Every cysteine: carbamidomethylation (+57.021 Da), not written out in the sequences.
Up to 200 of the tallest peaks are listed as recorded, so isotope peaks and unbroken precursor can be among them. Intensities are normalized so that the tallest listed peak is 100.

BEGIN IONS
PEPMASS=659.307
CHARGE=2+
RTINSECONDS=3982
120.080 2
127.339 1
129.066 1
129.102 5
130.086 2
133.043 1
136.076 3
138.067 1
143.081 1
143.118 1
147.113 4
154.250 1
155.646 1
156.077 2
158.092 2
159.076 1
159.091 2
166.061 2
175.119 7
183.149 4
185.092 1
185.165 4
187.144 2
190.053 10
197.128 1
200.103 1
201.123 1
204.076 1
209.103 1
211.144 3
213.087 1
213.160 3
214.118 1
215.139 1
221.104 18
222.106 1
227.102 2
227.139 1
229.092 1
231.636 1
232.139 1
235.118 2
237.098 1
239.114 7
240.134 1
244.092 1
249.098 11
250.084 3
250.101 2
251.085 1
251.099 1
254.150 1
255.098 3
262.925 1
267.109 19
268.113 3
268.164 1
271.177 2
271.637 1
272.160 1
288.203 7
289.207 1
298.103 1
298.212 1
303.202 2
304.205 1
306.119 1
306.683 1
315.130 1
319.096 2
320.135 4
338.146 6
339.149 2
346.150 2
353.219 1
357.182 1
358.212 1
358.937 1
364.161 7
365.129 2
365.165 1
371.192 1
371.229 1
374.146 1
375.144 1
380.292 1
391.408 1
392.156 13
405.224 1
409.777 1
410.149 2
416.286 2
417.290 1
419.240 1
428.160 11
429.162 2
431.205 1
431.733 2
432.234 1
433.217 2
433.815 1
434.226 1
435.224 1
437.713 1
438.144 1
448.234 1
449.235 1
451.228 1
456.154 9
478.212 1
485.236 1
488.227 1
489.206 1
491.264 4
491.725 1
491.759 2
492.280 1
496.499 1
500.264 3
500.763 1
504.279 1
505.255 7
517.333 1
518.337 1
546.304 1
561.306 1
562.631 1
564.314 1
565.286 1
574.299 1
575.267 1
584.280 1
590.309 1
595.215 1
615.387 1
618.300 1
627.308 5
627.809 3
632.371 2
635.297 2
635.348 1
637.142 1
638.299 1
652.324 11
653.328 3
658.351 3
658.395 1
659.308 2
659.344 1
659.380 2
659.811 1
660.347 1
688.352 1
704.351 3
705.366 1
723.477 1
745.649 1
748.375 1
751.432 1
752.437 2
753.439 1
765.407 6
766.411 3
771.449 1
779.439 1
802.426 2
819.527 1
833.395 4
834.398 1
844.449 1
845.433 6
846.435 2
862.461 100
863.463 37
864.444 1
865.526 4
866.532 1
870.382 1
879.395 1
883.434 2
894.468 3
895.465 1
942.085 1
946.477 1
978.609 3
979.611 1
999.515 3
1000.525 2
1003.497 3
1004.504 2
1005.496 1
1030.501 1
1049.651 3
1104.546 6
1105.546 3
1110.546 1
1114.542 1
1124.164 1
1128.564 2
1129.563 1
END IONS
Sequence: (ac)-M(ox)EHPLFGCLR [99%]
Modifications: acetylation on the N-terminus and oxidation on M1
Share of listed intensity explained: 62%
Bonds covered: 9 of 9
Protein: Homeobox protein MOX-2 (MEOX2, P50222)
Assigned peaks:
175.119: y1
288.203: y2
448.234: y3
505.255: y4
652.324: y5
765.407: y6
862.461: y7
431.733: y7(2+)
999.515: y8
500.264: y8(2+)
1128.564: y9
190.053: b1
319.096: b2
456.154: b3
870.382: b7
158.092: y1-NH3
271.177: y2-NH3
431.205: y3-NH3
488.227: y4-NH3
635.297: y5-NH3
748.375: y6-NH3
845.433: y7-NH3
1110.546: y9-H2O
255.098: b2-CH4SO
392.156: b3-CH4SO
438.144: b3-H2O
489.206: b4-CH4SO
428.160: a3
627.308: precursor-CH4SO(2+)
659.308: precursor(2+)
183.149: PL-CO internal
211.144: PL internal
235.118: HP internal
239.114: EH-CO internal
249.098: EH-H2O internal
267.109: EH internal
346.150: EHP-H2O internal
358.212: PLF internal
364.161: EHP internal
365.129: FGC internal
478.212: LFGC internal
575.267: PLFGC internal
688.352: PLFGCL internal
120.080: Imm-F
133.043: Imm-C(cam)
250.101: EH-H2O internal isotope
268.113: EH internal isotope
289.207: y2 isotope
365.165: EHP internal isotope
429.162: a3 isotope
432.234: y7(2+) isotope
500.763: y8(2+) isotope
627.809: precursor-CH4SO(2+) isotope
653.328: y5 isotope
659.811: precursor(2+) isotope
766.411: y6 isotope
846.435: y7-NH3 isotope
863.463: y7 isotope
1000.525: y8 isotope
1129.563: y9 isotope

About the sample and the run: Species of origin: Homo sapiens. Conditions of this sample: clinical group: histologically normal; time: fetal; material: heart; extract: basic reversed-phase peptide fractionation; method: basic reversed-phase fractionation, LTQ Orbitrap Elite; fraction: 19. Digest: trypsin. Fragmentation technique: HCD.